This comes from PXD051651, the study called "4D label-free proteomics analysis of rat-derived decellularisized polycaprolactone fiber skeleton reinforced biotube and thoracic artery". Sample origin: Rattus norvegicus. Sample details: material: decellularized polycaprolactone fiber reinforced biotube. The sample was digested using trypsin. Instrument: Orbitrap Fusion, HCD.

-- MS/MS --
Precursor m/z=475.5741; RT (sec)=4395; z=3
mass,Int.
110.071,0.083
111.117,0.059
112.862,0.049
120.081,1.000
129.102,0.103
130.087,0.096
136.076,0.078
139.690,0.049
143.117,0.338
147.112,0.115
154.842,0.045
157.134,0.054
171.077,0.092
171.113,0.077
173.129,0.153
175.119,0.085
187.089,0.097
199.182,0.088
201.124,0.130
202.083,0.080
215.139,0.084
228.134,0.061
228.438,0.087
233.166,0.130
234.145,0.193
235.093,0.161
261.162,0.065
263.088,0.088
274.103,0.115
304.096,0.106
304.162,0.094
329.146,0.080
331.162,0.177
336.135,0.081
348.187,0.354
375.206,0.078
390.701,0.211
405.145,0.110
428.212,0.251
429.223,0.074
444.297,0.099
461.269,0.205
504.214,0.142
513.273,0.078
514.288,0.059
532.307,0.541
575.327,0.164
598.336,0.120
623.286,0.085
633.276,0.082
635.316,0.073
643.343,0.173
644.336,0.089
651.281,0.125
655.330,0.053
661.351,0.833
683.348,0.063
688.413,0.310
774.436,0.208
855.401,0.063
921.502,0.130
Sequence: VTDGMFLEALNSK - 0.99
Precursor mass error: -0.9 ppm
Bonds covered: 9 of 12
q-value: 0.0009
From protein: Unconventional myosin-Id (Myo1d, Q63357)
Location: 466-478
Precursor neutral mass: 1423.700 Da
Order taken from the database: V1-T2, D3-M5
Annotated peaks:
120.081  Imm-F
129.102  y1-H2O
130.087  y1-NH3
147.112  y1
173.129  a2
201.124  b2
202.083  internal NS
228.134  internal LN
234.145  y2
274.103  internal TDG
304.096  internal DGM
331.162  y3-NH3
336.135  internal GMF
348.187  y3
405.145  internal TDGM
428.212  internal EALN
461.269  y4
504.214  b5
532.307  y5
623.286  a6
633.276  b6-H2O
643.343  y6-H2O
651.281  b6
661.351  y6
774.436  y7
921.502  y8